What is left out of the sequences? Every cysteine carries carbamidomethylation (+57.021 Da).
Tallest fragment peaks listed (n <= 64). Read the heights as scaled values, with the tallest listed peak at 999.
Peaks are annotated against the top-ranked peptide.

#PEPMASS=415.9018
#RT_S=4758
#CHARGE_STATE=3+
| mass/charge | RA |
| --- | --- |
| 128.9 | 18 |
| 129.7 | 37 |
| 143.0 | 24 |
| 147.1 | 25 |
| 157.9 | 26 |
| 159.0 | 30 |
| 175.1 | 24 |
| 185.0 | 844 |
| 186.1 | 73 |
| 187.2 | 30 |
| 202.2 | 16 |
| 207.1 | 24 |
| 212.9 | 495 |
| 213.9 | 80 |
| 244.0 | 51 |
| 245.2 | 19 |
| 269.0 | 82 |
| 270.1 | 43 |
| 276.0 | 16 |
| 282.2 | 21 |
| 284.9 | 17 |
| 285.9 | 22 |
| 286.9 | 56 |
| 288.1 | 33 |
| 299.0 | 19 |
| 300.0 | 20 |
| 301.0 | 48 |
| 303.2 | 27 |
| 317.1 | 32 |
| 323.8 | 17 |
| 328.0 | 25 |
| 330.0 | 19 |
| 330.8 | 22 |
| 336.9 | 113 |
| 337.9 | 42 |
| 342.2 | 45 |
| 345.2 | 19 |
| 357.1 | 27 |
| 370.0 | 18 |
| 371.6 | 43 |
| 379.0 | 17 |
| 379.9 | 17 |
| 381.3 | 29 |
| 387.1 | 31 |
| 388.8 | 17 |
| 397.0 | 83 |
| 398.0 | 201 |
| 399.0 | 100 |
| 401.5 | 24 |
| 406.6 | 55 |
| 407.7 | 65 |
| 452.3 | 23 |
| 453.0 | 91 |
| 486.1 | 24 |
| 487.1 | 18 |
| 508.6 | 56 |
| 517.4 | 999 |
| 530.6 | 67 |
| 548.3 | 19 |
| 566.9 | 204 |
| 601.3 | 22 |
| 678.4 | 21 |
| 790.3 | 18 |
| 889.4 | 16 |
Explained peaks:
147.1  y1
244.0  y2
357.1  y3
486.1  y4
601.3  y5
453.0  y7++
517.4  y8++
566.9  y9++
212.9  b2
342.2  b3
185.0  a2
ID: LVEFRDELPK
Confidence in the match: high
Could also be: n/a
PTMs: none
Chemical formula: C57H92N14O17
Share of listed intensity explained: 58%
Bonds covered: 8 of 9
Measured neutral mass: 1244.684 Da
Residues the ladder does not order: F4-R5

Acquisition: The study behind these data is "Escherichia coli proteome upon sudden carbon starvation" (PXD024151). The biological material was derived from Escherichia coli. Sample conditions: material: cells. The sample was digested using trypsin. Tandem mass spectra were obtained on LTQ Orbitrap Elite by means of CID fragmentation. Expect fragment mass errors of up to 0.5 m/z.